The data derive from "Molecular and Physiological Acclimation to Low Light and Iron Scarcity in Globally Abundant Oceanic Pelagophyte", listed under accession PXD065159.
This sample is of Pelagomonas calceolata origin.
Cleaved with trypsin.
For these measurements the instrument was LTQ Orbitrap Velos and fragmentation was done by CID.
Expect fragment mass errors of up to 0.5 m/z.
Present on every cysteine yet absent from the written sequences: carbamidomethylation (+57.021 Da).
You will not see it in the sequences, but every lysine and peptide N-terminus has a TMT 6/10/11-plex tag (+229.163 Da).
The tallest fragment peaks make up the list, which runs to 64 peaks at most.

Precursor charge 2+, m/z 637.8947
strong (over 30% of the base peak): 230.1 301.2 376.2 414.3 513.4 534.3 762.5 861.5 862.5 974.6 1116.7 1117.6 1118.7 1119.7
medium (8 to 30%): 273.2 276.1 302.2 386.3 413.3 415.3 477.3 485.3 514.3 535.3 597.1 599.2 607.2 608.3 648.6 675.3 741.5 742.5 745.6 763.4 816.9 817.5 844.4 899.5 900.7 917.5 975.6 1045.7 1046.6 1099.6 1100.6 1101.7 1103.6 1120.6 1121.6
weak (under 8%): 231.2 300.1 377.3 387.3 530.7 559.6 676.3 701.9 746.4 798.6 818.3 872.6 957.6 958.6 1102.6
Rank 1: AIVNNGTK
ID confidence: 0.99
Other candidates: none
Formula: C50[13C]8H101N13[15N]2O16
Calculated mass: 1273.7760 Da
Mass error: -0.9 ppm
Intensity explained: 55%
Precursor neutral mass: 1273.775 Da
Order not fixed by the main ion series: none
Fragment assignments:
414.3 b2
301.2 b1
762.5 y5
861.5 y6
513.4 b3
534.3 y3
862.5 y6 iso1
974.6 y7
376.2 y1
273.2 a1
763.4 y5 iso1
386.3 a2
741.5 b5
415.3 b2 iso1
975.6 y7 iso1
477.3 y2
514.3 b3 iso1
742.5 b5 iso1
485.3 a3
844.4 y6-NH3
899.5 b7
535.3 y3 iso1
798.6 b6
957.6 y7-NH3
377.3 y1 iso1